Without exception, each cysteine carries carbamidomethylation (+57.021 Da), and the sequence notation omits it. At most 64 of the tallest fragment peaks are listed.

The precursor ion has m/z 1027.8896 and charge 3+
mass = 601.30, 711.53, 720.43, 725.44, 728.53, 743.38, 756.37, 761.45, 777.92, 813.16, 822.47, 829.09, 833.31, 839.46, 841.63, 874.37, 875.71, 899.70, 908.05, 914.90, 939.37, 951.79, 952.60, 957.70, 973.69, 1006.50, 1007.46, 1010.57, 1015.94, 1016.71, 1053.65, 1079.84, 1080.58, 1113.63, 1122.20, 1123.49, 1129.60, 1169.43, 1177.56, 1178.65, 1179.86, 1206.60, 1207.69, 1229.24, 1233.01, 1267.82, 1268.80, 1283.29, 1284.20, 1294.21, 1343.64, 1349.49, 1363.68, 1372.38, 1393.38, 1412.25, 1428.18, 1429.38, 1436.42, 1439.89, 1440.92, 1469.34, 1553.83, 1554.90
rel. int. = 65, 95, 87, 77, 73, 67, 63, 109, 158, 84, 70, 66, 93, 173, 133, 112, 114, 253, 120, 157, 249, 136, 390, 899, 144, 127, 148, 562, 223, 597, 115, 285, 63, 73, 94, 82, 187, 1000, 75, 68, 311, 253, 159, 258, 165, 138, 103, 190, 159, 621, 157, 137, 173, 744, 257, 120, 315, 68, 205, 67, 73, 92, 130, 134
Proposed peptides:
1) QVASMTKPTTIIEKNGDTITIKTQSTFK (fairly confident, 90%)
Formula: C134H229N35O45S
Calculated mass: 3080.6428 Da
Error: +1.4 ppm
Backbone bonds with an ion: 10 of 27
Observed mass: 3080.647 Da
Residues whose order the peaks leave open: Q1-V2, A3-M5, K7-K14, G16-D17, T18-I19, T23-K28
Marked peaks: y6 at 711.53; y7 at 839.46; y8 at 952.60; y9 at 1053.65; y11 at 1267.82; y13 at 1439.89; y13++ at 720.43; y14 at 1553.83; y22++ at 1233.01; y23++ at 1283.29; y26++ at 1428.18; b17++ at 908.05; b21++ at 1122.20; b6-NH3 at 601.30; b7-H2O at 728.53; b15-H2O++ at 813.16; y15++ or b16-H2O++ at 841.63; y11 M+1 at 1268.80; y13 M+1 at 1440.92; y14 M+1 at 1554.90

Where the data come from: The digest was prepared with trypsin. Expect fragment mass errors of up to 0.5 m/z.